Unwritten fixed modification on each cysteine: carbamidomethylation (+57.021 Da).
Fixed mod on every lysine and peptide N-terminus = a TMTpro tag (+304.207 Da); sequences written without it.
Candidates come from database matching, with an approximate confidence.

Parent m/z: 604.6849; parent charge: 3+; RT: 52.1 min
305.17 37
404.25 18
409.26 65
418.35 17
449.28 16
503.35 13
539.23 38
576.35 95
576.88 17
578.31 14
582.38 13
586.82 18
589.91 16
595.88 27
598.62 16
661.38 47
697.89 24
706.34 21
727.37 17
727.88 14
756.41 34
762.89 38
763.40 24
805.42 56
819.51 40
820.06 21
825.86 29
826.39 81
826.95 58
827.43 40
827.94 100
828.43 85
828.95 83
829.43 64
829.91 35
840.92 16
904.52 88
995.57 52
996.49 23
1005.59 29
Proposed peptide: IGADRPAAPTAQALR, near certain, 99%
Error: -0.5 ppm
Explained intensity: 29%
Bonds covered: 7 of 14
Order taken from the database: G2-D4, P6-A8, P9-Q12
Annotation: 409.26 (b5^2+), 418.35 (b1), 576.35 (y11^2+), 661.38 (b4), 697.89 (y14^2+), 727.37 (b12^2+), 756.41 (y7), 762.89 (b13^2+), 819.51 (b14^2+), 995.57 (y10), 996.49 (y10 M+1)

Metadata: Origin (species): Streptomyces formicae. Proteins were digested with trypsin. Note that the data were acquired on Orbitrap Eclipse with CID fragmentation. MS2 resolution: low (0.5 m/z tolerance).